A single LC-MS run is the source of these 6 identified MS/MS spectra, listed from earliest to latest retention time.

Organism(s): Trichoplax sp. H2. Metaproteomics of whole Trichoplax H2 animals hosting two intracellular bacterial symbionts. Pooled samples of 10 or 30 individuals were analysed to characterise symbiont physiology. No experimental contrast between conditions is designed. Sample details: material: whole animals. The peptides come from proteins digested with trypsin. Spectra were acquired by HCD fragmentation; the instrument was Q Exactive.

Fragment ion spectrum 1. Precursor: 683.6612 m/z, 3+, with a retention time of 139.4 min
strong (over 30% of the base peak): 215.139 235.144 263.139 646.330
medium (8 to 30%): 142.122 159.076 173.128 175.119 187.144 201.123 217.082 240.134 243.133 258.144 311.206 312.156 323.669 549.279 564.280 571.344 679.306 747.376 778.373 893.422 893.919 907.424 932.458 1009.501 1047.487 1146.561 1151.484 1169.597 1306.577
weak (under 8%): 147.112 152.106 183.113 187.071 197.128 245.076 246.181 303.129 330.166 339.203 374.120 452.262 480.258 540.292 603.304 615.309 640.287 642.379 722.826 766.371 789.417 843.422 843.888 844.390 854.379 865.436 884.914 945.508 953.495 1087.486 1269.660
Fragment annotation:
y1	175.119
y4	549.279
y5	646.330
y5^2+	323.669
y6	747.376
y8	932.458
y9	1047.487
y10	1146.561
y11	1306.577
y15^2+	843.888
y16^2+	893.422
b2	263.139
b16^2+	844.390
y16-NH3^2+	884.914
a2	235.144
y16^2+ isotope	893.919
Top hit: YVVTAAHC(cam)VDGQTPTSWR as its M+1 isotope, 99%

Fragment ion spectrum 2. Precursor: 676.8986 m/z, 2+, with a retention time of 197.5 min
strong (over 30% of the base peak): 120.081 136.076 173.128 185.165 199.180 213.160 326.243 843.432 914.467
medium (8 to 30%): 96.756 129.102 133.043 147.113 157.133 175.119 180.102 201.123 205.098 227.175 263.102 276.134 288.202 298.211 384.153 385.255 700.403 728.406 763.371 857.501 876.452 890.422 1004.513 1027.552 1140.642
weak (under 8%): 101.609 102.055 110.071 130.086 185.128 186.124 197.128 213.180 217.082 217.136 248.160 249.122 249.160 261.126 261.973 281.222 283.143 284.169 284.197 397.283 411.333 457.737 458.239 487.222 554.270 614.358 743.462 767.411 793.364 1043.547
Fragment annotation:
y1	175.119
y2	288.202
y3	385.255
y5	614.358
y6	728.406
y7	843.432
y8	914.467
y8^2+	457.737
y9	1027.552
y10	1140.642
b2	213.160
b3	326.243
a2	185.165
int IA-CO	157.133
int IA	185.128
int LI-CO	199.180
int LI	227.175
int LIA	298.211
int VLIA	397.283
y8^2+ isotope	458.239
Top hit: LVLIAN(deam)NTQPIR, 98%

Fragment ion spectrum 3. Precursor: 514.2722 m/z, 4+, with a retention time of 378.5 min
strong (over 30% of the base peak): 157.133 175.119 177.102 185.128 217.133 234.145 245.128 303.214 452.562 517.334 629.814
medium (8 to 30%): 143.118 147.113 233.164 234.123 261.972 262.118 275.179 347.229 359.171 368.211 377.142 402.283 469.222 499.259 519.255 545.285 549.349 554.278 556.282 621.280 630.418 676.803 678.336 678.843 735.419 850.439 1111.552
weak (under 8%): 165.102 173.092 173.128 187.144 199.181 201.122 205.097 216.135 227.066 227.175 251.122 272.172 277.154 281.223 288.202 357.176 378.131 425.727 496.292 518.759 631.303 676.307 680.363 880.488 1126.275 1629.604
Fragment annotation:
y1	147.113
y2	234.145
y3	347.229
y5	517.334
y6	630.418
b8^2+	469.222
b9^2+	518.759
b10^2+	554.278
b12^2+	676.307
y2-H2O	216.135
b9^2+ isotope	519.255
b12^2+ isotope	676.803
Top hit: LKAEHNEDVAEDAIGIISK as its M+2 isotope, 98%

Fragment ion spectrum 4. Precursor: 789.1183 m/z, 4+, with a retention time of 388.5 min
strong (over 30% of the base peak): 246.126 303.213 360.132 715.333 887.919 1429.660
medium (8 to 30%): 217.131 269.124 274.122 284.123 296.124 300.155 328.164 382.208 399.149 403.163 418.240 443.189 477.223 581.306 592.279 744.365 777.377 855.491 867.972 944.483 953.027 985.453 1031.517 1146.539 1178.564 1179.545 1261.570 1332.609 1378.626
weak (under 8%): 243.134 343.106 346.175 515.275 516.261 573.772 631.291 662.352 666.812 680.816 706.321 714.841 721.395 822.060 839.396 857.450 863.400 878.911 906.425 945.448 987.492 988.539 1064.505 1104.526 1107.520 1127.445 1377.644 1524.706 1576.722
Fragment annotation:
y2	303.213
y3	418.240
y4	581.306
y5	744.365
y6	857.450
y7	944.483
y8	1031.517
y8^2+	516.261
y9	1146.539
y9^2+	573.772
y10	1261.570
y10^2+	631.291
y11	1332.609
y11^2+	666.812
y12	1429.660
y12^2+	715.333
y12^3+	477.223
y14^2+	839.396
y15^2+	887.919
y15^3+	592.279
y21^3+	822.060
b3	360.132
b9	987.492
b12	1378.626
b14	1576.722
y12-H2O^2+	706.321
y15-H2O^2+	878.911
b3-NH3	343.106
b12-H2O^2+	680.816
int LE	243.134
int C(cam)L-CO	246.126
int C(cam)L	274.122
int PAN(deam)	284.123
int PTF-H2O	328.164
int PTF	346.175
int PAN(deam)D	399.149
int C(cam)LE	403.163
Top hit: AQC(cam)LESGKLFEDPTFPAN(deam)DSSLYYDKR as its M+1 isotope, 90%

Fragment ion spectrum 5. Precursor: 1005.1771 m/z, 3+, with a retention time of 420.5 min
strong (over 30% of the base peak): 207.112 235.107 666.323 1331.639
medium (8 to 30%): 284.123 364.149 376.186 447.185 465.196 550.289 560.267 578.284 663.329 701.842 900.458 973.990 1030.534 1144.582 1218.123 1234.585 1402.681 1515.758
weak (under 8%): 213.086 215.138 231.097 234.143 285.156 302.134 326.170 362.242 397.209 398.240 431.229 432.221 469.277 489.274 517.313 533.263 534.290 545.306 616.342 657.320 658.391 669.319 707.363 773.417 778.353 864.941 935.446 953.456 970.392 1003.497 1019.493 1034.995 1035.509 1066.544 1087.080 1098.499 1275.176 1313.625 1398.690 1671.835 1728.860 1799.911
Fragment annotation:
y2	234.143
y3	362.242
y5	534.290
y6	663.329
y7	778.353
y9	1019.493
y12	1234.585
y13	1331.639
y13^2+	666.323
y14	1402.681
y14^2+	701.842
y15	1515.758
y17	1671.835
y18	1728.860
y18^2+	864.941
y19	1799.911
y19^2+	900.458
y20^2+	973.990
y21^2+	1030.534
y22^2+	1087.080
y23^2+	1144.582
y24^2+	1218.123
b2	235.107
b3	364.149
b4	465.196
b5	578.284
b8	953.456
b9	1066.544
b13	1398.690
y13-H2O	1313.625
y13-H2O^2+	657.320
b4-H2O	447.185
b5-H2O	560.267
b8-H2O	935.446
a2	207.112
a5	550.289
int ET-H2O	213.086
int TL	215.138
int ET	231.097
int AET-H2O	284.123
int AGGV	285.156
int AET	302.134
int LFD	376.186
Top hit: YAETLFDILFAGGVLAPGGTLQDEGDKSK as its M+1 isotope, 99%

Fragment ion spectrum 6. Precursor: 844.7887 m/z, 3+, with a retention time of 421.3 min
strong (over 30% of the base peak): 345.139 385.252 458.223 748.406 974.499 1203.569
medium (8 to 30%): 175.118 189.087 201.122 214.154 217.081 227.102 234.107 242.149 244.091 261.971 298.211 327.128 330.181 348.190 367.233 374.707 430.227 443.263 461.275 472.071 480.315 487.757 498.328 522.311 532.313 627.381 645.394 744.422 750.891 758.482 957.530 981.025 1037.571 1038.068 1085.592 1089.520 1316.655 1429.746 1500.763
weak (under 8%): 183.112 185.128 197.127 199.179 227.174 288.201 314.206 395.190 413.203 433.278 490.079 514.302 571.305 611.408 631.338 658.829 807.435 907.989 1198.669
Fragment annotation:
y1	175.118
y2	288.201
y3	385.252
y4	522.311
y6	748.406
y6^2+	374.707
y8	974.499
y8^2+	487.757
y9	1089.520
y10	1203.569
y11	1316.655
y11^2+	658.829
y12	1429.746
y13	1500.763
y13^2+	750.891
y14^2+	807.435
y17^2+	981.025
y18^2+	1037.571
b2	217.081
b3	345.139
b4	458.223
b5	571.305
y7-H2O^2+	430.227
b3-H2O	327.128
b10-NH3	1085.592
b11-NH3	1198.669
a2	189.087
int SL-H2O	183.112
int IA	185.128
int II-CO	199.179
int SL	201.122
int QI-CO	214.154
int PE	227.102
int II	227.174
int QI	242.149
int DQ	244.091
int LIA	298.211
int SLI	314.206
int IFS-H2O	330.181
int IFS	348.190
int IIFS	461.275
y18^2+ isotope	1038.068
Top hit: TDQIIFSLIALINDPEPEHPLR as its M+1 isotope, 99%